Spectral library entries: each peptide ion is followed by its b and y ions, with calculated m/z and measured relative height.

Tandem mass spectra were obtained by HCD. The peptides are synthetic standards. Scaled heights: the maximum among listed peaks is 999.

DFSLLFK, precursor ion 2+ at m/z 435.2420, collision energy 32
147.11 235 y1
263.10 157 b2
294.18 607 y2
350.13 59 b3
407.27 294 y3
520.35 157 y4
607.38 999 y5
754.45 20 y6

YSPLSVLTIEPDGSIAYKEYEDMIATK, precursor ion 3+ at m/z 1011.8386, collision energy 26
147.11 56 y1
248.16 90 y2
251.10 79 b2
319.20 112 y3
348.16 45 b3
432.28 34 y4
461.24 101 b4
548.27 56 b5
563.32 135 y5
647.34 112 b6
678.35 22 y6
695.83 22 y11²⁺
731.35 34 y12²⁺
760.42 101 b7
859.92 168 y15²⁺
861.47 34 b8
965.96 853 y17²⁺
970.46 56 y8
1030.48 618 y18²⁺
1087.02 517 y19²⁺
1099.50 90 y9
1137.55 999 y20²⁺
1194.09 965 y21²⁺
1227.59 56 y10
1243.62 258 y22²⁺
1287.14 438 y23²⁺
1343.68 67 y24²⁺
1390.66 79 y11
1392.21 101 y25²⁺
1461.69 90 y12
1574.78 22 y13
1930.91 79 y17

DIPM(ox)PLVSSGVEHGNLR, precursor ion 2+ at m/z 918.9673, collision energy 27
326.17 20 b3
596.33 20 y5
682.87 140 y13²⁺
725.37 10 y6
756.39 20 y14²⁺
782.41 10 b7
804.91 999 y15²⁺
861.45 50 y16²⁺
881.46 10 y8
968.49 30 y9
1055.52 130 y10
1154.59 40 y11
1364.73 180 y13

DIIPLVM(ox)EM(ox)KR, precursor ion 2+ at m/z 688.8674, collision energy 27
175.12 10 y1
229.12 340 b2
342.20 70 b3
413.20 10 y6²⁺
439.26 10 b4
518.27 999 y8²⁺
574.81 150 y9²⁺
726.33 30 y5
825.40 30 y6
938.48 10 y7
1035.53 280 y8

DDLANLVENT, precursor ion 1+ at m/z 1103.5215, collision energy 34
120.07 10 y1
231.06 120 b2
234.11 70 y2
344.15 869 b3
363.15 40 y3
415.18 589 b4
462.22 30 y4
529.23 559 b5
642.31 999 b6
741.38 80 b7
870.42 20 b8